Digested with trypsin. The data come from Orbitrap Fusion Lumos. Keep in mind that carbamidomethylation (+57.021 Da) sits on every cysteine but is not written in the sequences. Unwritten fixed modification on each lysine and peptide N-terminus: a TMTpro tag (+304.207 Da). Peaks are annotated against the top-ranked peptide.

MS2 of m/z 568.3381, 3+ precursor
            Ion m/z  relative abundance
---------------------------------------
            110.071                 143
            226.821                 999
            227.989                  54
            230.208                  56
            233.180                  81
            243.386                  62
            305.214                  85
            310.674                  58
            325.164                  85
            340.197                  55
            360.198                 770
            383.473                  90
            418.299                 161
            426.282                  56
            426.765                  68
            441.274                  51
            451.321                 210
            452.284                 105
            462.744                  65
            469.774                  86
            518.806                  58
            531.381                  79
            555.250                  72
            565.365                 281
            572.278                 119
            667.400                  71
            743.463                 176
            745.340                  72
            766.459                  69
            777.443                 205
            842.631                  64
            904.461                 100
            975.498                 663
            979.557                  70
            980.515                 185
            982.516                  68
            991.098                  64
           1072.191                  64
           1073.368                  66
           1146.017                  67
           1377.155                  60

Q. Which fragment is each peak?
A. {"451.321": "y1+ +K", "667.400": "y3+ +SE", "766.459": "y4+ +V", "418.299": "b1+ +L", "531.381": "b2+ +L", "743.463": "b4+ +PD", "518.806": "b7++ +HGV", "110.071": "imm. H", "305.214": "cleaved tag"}

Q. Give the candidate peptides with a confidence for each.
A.
#1 LLPDHGVSEK	0.99

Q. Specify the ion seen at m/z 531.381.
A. The ion b2+ accounts for m/z 531.381: the first 2 residues (LL), charge 1+.